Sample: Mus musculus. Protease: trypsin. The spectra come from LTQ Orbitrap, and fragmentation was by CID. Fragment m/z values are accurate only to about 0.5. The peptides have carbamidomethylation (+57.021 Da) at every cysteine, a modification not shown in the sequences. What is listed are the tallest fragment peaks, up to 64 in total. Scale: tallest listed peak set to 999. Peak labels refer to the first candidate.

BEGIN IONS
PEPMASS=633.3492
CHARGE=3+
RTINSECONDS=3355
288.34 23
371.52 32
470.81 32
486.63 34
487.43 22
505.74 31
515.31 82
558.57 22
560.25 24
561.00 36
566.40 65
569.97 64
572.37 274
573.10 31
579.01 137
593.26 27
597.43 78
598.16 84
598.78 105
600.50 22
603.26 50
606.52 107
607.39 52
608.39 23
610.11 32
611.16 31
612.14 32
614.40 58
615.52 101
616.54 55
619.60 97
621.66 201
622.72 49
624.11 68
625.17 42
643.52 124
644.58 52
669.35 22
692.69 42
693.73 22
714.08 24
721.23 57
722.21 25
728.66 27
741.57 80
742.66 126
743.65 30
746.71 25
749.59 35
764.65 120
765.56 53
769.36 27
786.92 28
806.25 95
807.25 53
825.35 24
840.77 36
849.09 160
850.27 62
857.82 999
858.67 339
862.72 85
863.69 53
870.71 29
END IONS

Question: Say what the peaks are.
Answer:
y2 +LR	288.34
y4 +NI	515.31
y5 +Q	643.52
y6 +V	742.66
y7 +Q	870.71
y13^2+	764.65
y14^2+ +W	857.82
y14^3+	572.37
b5	614.40
b10^2+	579.01
b14^2+	806.25
b15^2+ +L	862.72
b11-H2O^2+	619.60
y5 13C	644.58
y6 13C	743.65

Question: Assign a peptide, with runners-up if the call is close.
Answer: AIWSRPESTQVQNILR
Conf.: secure

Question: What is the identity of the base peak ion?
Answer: For m/z 857.82, the assignment is y14^2+: the last 14 residues (WSRPESTQVQNILR), charge 2+.

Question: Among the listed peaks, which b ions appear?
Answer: b5, b10, b14 and b15.

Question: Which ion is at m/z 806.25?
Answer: The ion b14^2+ gives the peak at m/z 806.25; it corresponds to the first 14 residues (AIWSRPESTQVQNI), charge 2+.